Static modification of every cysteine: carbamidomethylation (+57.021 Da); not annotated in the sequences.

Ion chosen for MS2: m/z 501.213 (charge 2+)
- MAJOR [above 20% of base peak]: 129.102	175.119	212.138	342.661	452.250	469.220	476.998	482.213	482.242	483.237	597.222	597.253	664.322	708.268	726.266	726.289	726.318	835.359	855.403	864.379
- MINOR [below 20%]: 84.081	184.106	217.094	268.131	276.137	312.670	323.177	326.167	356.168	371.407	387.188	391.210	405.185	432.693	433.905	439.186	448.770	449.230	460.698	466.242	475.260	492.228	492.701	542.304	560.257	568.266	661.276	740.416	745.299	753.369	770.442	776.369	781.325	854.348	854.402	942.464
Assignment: M(+15.99)KEDCFR
Reliability: 95%
Not ruled out: none in contention
PTMs: oxidation on M1
Intensity explained: 29%
Bond coverage: 4 of 6
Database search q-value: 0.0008
From protein: Dipeptidyl peptidase 1 (CTSC, P53634)
Protein positions: 333-339
Measured neutral mass: 1000.411 Da
Explained peaks:
| m/z | ion |
|---|---|
| 175.119 | y1 |
| 482.213 | y3 |
| 597.253 | y4 |
| 726.289 | y5 |
| 276.137 | b2 |
| 405.185 | b3 |
| 708.268 | y5-H2O |
| 212.138 | b2-CH4SO |
| 492.701 | p-NH3^2 |
| 84.081 | immonium K-NH3 |

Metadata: Biological source: Homo sapiens. Recorded for this sample: strain: 585A1 induced pluripotent stem cell line; material: cells. Protein cleavage by trypsin. Instrument for these spectra: TripleTOF 5600.